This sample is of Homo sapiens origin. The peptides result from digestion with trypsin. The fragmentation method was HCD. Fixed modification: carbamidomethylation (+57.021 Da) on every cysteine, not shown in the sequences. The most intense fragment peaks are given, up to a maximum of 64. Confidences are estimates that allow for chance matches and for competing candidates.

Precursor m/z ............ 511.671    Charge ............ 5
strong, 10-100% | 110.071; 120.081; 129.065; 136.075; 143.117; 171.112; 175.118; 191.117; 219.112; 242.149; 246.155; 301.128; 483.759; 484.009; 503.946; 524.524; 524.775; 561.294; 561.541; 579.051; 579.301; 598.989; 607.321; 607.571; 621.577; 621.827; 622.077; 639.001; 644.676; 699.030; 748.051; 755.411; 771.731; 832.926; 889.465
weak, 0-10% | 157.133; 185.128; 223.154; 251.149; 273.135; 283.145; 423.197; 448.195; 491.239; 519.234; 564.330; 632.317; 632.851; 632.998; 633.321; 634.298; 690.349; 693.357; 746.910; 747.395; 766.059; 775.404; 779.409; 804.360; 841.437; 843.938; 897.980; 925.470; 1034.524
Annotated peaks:
110.071: immonium H
120.081: immonium F
129.065: b2
136.075: immonium Y
143.117: int(GI-CO)
157.133: int(IA-CO)
171.112: int(GI)
175.118: y1
185.128: int(IA)
191.117: int(AF-CO)
219.112: int(AF)
223.154: int(HL-CO)
242.149: b3
246.155: y2
251.149: int(HL)
273.135: int(YH-CO)
301.128: int(YH)
423.197: int(HLGD)
448.195: int(FYH)
503.946: y12³⁺
519.234: int(AFYH)
561.294: y14³⁺
598.989: y15³⁺
644.676: y16³⁺
699.030: y17³⁺
748.051: y18³⁺
755.411: y12²⁺
771.731: y19³⁺
779.409: y6
832.926: y14-NH3²⁺
841.437: y14²⁺
889.465: y15-NH3²⁺
897.980: y15²⁺
Best match: AGIAFYHLGDYARALRYLQEAR
Confidence in the match: 99%
Competing matches: n/a
Formula: C117H176N34O31
Intensity explained: 63%
From protein: Tetratricopeptide repeat protein 9B (TTC9B, Q8N6N2)
Species: Homo sapiens
Precursor neutral mass: 2553.319 Da